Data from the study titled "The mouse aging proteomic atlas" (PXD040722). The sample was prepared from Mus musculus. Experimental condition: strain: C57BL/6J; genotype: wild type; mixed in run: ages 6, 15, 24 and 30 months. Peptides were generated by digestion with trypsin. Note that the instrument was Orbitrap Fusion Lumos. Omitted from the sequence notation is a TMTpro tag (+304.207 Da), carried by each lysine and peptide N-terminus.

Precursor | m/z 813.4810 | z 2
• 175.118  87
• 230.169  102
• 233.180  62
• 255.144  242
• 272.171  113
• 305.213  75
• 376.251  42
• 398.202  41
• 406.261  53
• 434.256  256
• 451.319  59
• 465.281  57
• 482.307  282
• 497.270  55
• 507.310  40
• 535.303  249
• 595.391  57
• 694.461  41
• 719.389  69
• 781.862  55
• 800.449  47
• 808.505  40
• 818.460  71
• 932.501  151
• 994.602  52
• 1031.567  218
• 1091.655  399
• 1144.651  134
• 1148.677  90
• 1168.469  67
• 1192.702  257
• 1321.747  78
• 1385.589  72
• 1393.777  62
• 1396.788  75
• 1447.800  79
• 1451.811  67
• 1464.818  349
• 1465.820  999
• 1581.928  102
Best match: ETPSVNVIPLPR
How sure: 0.99
Mods: only the fixed ones
Chemical formula: C67[13C]7H125N17[15N]2O21
Explained intensity: 57%
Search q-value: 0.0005
Protein: Mast cell protease 4 (Mcpt4, P21812)
Residues: 121-132
Species: Mus musculus
Measured neutral mass: 1624.947 Da
Residues the ladder does not order: P9-L10
Assigned peaks: 175.118 [y1 +R], 272.171 [y2 +P], 482.307 [y4 +PL], 595.391 [y5 +I], 694.461 [y6 +V], 808.505 [y7 +N], 994.602 [y9 +SV], 1091.655 [y10 +P], 1192.702 [y11 +T], 434.256 [b1 +E], 535.303 [b2 +T], 719.389 [b4 +PS], 818.460 [b5 +V], 932.501 [b6 +N], 1031.567 [b7 +V], 1144.651 [b8 +I], 255.144 [y2-17], 465.281 [y4-17], 800.449 [b5-18], 406.261 [a1], 507.310 [a2], 398.202 [internal-PSVN], 497.270 [internal-PSVNV], 305.213 [whole tag]